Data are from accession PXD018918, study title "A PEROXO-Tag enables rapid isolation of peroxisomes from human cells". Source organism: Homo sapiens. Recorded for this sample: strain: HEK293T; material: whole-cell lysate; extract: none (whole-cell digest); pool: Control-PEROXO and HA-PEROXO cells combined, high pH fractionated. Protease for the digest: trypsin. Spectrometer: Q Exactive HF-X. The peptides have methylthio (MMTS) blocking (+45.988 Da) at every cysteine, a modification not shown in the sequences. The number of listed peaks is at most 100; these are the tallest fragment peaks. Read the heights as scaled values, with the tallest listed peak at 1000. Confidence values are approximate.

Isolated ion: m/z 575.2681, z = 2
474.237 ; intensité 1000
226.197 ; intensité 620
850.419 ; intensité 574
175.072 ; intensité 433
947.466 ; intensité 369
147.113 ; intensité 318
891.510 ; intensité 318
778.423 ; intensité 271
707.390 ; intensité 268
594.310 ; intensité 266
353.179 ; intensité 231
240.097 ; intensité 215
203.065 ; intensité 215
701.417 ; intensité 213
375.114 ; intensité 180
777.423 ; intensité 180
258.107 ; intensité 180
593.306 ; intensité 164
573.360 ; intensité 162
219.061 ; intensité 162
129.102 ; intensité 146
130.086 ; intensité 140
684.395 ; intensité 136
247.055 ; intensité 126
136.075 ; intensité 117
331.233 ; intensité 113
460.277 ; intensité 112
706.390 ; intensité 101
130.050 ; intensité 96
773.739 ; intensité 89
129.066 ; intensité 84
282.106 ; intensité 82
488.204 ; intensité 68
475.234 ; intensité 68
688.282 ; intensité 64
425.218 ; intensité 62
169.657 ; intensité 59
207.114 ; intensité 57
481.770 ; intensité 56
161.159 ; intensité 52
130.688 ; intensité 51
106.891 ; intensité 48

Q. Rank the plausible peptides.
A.
  DSPCQLEALK: confident

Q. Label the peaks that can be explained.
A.
147.11 y1 +K
331.23 y3 +AL
460.28 y4 +E
573.36 y5 +L
701.42 y6 +Q
850.42 y7 +C
947.47 y8 +P
474.24 y8^2
203.07 b2 +DS
129.10 y1-H2O
130.09 y1-NH3
684.40 y6-NH3
282.11 b3-H2O
175.07 a2
219.06 int PC-CO
247.06 int PC
375.11 int PCQ
688.28 int PCQLEA

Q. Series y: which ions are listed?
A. y1, y3, y4, y5, y6, y7 and y8.

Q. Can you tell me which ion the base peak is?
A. The m/z 474.237 peak is y8^2, meaning the last 8 residues (PCQLEALK), charge 2+.

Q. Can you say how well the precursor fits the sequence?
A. Referenced to the computed m/z of 575.2676, the error is +0.9 ppm.

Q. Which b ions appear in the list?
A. b2.